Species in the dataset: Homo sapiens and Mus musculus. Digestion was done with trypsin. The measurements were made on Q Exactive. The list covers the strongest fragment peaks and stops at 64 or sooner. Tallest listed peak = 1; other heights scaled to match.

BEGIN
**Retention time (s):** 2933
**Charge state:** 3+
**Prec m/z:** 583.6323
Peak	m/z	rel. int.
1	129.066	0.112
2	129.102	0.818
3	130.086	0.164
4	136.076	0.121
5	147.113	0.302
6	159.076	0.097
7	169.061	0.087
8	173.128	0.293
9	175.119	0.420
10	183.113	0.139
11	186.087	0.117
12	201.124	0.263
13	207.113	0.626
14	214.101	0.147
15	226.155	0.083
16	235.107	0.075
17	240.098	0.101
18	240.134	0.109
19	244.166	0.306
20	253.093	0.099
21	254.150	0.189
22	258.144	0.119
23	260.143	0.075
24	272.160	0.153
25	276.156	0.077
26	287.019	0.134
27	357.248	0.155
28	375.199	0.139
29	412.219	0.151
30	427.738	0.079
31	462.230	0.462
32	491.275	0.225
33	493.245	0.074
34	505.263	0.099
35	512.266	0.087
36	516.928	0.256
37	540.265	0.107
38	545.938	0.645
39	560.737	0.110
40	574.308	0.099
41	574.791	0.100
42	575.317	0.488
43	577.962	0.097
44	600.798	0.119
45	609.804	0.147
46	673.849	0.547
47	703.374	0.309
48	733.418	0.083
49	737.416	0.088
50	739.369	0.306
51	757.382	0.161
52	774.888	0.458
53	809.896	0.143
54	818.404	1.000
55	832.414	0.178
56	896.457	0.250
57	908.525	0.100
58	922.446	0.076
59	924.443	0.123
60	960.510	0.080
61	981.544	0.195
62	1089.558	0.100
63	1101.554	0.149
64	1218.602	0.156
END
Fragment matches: y1 (175.119), y3 (375.199), y4 (462.230), y5 (575.317), y6 (703.374), y7 (832.414), y8 (960.510), y9 (1089.558), y10 (1218.602), y10^2 (609.804), y11^2 (673.849), y12^2 (739.369), y12^3 (493.245), y13^2 (774.888), y13^3 (516.928), y14^2 (818.404), y14^3 (545.938), b2 (201.124), b3 (272.160), y10-H2O^2 (600.798), y14-NH3^2 (809.896), b2-H2O (183.113), b3-H2O (254.150), a2 (173.128), a3 (244.166), precursor-NH3^3 (577.962), internal SA (159.076), internal KE-H2O (240.134), internal KE (258.144), internal MK (260.143)
Ranking:
1. ISAMKEEKEQLSAER 99%
Modified residues: none
Theoretical neutral mass: 1747.8774 Da
Mass error: -1.4 ppm
Matched intensity: 59%
Bonds covered: 13 of 14
Precursor neutral mass: 1747.875 Da
Order taken from the database: A13-E14